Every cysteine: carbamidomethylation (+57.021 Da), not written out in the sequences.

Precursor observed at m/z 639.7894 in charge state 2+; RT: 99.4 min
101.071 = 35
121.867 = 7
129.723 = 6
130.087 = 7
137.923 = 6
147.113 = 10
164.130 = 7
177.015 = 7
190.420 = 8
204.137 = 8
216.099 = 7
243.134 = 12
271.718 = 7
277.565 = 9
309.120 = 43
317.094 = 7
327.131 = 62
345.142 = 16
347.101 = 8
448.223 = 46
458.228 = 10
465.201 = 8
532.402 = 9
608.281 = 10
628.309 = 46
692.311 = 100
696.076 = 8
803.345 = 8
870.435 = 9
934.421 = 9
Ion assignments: imm. Q 101.07, y1-NH3 130.09, y1 147.11, y2 204.14, internal SQ 216.10, internal LE 243.13, b3-H2O 327.13, b3 345.14, y4 448.22, b4 458.23, y6-CH4SO 628.31, y6 692.31, y7-H2O 803.35, y8-CH4SO 870.44, y8 934.42
Peptide call: ESQLEPM[+15.9949]PM[+15.9949]GK, probability 0.98
Modifications: oxidation on M7 and oxidation on M9 | Elemental formula: C52H87N13O20S2 | Theoretical neutral mass: 1277.5632 Da | Intensity explained: 72% | Backbone bonds with an ion: 6 of 10 | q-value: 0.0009 | Precursor neutral mass: 1277.564 Da | Residues the ladder does not order: E1-Q3, P6-M7, P8-M9

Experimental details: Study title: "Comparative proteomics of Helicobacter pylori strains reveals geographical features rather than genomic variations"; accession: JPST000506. Protease: trypsin.